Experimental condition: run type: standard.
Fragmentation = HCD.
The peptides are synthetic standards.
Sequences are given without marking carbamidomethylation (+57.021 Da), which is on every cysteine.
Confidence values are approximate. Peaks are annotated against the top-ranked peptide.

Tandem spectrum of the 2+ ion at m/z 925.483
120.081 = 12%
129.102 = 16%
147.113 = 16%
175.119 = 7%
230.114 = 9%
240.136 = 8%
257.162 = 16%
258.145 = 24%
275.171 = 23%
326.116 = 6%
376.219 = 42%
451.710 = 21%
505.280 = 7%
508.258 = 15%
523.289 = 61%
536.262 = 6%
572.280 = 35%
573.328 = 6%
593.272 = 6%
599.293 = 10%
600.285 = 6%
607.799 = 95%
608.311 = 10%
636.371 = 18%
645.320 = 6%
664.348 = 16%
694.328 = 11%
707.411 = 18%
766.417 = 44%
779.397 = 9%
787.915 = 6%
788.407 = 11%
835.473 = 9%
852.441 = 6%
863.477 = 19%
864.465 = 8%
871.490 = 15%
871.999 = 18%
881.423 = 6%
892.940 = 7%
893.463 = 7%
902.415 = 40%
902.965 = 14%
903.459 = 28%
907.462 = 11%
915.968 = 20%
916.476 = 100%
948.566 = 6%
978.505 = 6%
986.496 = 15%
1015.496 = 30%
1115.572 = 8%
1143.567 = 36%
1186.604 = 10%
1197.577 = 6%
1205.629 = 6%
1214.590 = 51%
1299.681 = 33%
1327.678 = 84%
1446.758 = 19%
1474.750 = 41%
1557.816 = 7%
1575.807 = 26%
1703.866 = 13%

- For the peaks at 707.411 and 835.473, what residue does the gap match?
  Peak-to-peak difference 128.062; matches glutamine (Q), residue mass 128.059.

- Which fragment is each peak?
  120.081  immonium F
129.102  y1-H2O
147.113  y1
230.114  int. TQ
257.162  y2-H2O
258.145  y2-NH3
275.171  y2
376.219  y3
451.710  b8^2
505.280  y4-H2O
508.258  b9^2
523.289  y4
572.280  b10^2
599.293  b11-NH3^2
607.799  b11^2
636.371  y5
645.320  b6
664.348  b12^2
707.411  y6
779.397  b14-H2O^2
788.407  b14^2
835.473  y7
852.441  b15^2
902.415  b8
916.476  parent-H2O^2
948.566  y8
1015.496  b9
1115.572  a10
1143.567  b10
1186.604  a11
1197.577  b11-NH3
1205.629  y10
1214.590  b11
1299.681  a12
1327.678  b12
1446.758  a13
1474.750  b13
1575.807  b14
1703.866  b15

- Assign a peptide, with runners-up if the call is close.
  {"RAVSACQEIQAIFTQK": "99%"}

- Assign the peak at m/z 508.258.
  What appears at m/z 508.258 is b9^2, namely the first 9 residues (RAVSACQEI), charge 2+.

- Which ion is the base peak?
  The ion parent-H2O^2 gives the peak at m/z 916.476; it corresponds to the whole peptide after loss of water.

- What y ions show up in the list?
  y1, y2, y3, y4, y5, y6, y7, y8 and y10.